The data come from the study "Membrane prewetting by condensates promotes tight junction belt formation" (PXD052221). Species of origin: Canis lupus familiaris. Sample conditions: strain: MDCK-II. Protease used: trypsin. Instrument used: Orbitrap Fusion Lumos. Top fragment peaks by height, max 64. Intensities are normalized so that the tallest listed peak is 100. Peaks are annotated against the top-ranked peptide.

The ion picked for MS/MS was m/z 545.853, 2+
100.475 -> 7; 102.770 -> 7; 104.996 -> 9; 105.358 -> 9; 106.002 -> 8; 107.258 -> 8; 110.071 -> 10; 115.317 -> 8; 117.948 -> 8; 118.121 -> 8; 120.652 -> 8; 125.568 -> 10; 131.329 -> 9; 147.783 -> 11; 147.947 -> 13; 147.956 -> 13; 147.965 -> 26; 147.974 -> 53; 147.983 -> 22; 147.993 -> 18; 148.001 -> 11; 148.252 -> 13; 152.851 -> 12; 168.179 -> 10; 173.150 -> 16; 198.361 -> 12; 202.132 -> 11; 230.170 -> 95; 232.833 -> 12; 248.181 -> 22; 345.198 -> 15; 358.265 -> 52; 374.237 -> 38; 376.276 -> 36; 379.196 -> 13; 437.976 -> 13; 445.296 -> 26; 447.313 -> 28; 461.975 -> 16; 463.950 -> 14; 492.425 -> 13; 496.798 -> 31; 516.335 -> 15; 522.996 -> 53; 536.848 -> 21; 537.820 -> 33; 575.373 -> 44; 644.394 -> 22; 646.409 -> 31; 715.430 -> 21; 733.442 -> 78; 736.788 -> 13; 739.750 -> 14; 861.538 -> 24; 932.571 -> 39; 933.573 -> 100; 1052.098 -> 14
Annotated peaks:
230.170	tag ion
358.265	y1-H2O
376.276	y1
445.296	b2
447.313	y2
516.335	b3
536.848	parent-H2O^2+
575.373	y4
644.394	b5
646.409	y5
715.430	b6
733.442	y6
Peptide candidates:
- K[TMT6plex]SAGAAK[TMT6plex], possible
- [TMT6plex]-KSAGAAK[TMT6plex], unlikely
The peaks do not settle the modification site.